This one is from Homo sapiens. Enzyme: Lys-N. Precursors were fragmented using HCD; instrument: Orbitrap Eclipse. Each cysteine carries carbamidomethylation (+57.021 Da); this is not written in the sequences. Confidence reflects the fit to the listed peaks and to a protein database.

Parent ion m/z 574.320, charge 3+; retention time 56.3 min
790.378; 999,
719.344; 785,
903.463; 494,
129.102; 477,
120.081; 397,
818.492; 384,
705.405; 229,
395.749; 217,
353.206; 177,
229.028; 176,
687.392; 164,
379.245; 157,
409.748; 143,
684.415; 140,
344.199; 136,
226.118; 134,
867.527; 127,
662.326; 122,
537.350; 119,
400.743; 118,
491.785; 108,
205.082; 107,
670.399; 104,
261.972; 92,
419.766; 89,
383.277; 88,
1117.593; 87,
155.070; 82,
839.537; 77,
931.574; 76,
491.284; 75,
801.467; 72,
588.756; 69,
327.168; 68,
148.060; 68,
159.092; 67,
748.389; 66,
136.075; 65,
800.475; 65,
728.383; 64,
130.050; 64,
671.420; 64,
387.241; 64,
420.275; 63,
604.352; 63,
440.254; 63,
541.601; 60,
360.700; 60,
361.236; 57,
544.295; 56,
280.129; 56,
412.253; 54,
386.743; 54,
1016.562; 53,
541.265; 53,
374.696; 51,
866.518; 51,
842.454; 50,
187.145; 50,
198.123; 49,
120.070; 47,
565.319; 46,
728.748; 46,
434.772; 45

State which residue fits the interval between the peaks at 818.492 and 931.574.
Gap: 113.082 | Match: leucine or isoleucine (L/I) | Residue mass: 113.084

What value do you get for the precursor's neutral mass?
A neutral mass of 1719.938 Da follows from (m/z − 1.00728) × 3.

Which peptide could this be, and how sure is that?
KIHPQTIIAGWREAT, 0.99

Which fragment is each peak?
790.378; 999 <y7>,
719.344; 785 <y6>,
903.463; 494 <y8>,
129.102; 477 <?>,
120.081; 397 <?>,
818.492; 384 <b7>,
705.405; 229 <b6>,
395.749; 217 <?>,
353.206; 177 <b6++>,
229.028; 176 <?>,
687.392; 164 <b6-H2O>,
379.245; 157 <b3>,
409.748; 143 <b7++>,
684.415; 140 <?>,
344.199; 136 <b6-H2O++>,
226.118; 134 <int. PQ>,
867.527; 127 <?>,
662.326; 122 <y5>,
537.350; 119 <?>,
400.743; 118 <b7-H2O++>,
491.785; 108 <?>,
205.082; 107 <?>,
670.399; 104 <?>,
261.972; 92 <?>,
419.766; 89 <?>,
383.277; 88 <?>,
1117.593; 87 <y10>,
155.070; 82 <?>,
839.537; 77 <?>,
931.574; 76 <b8>,
491.284; 75 <?>,
801.467; 72 <b7-NH3>,
588.756; 69 <?>,
327.168; 68 <int. PQT>,
148.060; 68 <?>,
159.092; 67 <W immonium>,
748.389; 66 <?>,
136.075; 65 <?>,
800.475; 65 <b7-H2O>,
728.383; 64 <?>,
130.050; 64 <?>,
671.420; 64 <?>,
387.241; 64 <?>,
420.275; 63 <?>,
604.352; 63 <b5>,
440.254; 63 <?>,
541.601; 60 <?>,
360.700; 60 <?>,
361.236; 57 <b3-H2O>,
544.295; 56 <?>,
280.129; 56 <?>,
412.253; 54 <?>,
386.743; 54 <?>,
1016.562; 53 <y9>,
541.265; 53 <?>,
374.696; 51 <?>,
866.518; 51 <?>,
842.454; 50 <?>,
187.145; 50 <?>,
198.123; 49 <int. PQ-CO>,
120.070; 47 <?>,
565.319; 46 <?>,
728.748; 46 <?>,
434.772; 45 <?>

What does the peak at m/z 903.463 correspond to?
m/z 903.463 is y8: the last 8 residues (IAGWREAT), charge 1+.

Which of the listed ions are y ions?
y5, y6, y7, y8, y9 and y10.

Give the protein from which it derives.
T-complex protein 1 subunit beta (CCT2, P78371), residues 120 to 134.